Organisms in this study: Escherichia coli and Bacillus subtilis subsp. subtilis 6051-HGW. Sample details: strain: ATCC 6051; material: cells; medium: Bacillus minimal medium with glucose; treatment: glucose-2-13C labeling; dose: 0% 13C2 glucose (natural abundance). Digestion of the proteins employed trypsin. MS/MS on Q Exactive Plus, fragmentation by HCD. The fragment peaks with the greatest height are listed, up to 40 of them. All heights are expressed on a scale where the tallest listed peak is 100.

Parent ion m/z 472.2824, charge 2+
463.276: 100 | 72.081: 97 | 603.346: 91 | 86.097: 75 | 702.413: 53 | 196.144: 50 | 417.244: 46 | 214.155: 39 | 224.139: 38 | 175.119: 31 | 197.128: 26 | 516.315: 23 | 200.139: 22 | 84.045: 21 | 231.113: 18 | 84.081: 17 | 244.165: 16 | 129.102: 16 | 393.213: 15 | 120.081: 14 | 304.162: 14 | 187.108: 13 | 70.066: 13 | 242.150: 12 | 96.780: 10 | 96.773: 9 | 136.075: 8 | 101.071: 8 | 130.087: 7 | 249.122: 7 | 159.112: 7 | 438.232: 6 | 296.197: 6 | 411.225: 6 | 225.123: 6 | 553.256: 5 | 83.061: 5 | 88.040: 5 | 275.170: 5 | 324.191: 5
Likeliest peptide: QLVSVIER
Conf.: high
Modified residues: none; Calculated mass: 942.5498 Da; Precursor error: +0.4 ppm; Matched intensity: 71%; Bond coverage: 6 of 7; Source protein: Iron-sulfur cluster assembly protein SufD (sufD, O32165); Protein's organism: Bacillus subtilis; Neutral mass: 942.550 Da; Residues the ladder does not order: Q1-L2
Marked peaks:
Imm-V: 72.08
Imm-E-H2O: 84.05
Imm-L/I: 86.10
a1: 101.07
internal VS-CO: 159.11
y1: 175.12
internal VS: 187.11
a2: 214.16
b2-H2O: 224.14
b2-NH3: 225.12
b2: 242.15
y2: 304.16
b3-NH3: 324.19
b4-NH3: 411.23
y3: 417.24
precursor-H2O^2+: 463.28
y4: 516.32
y5: 603.35
y6: 702.41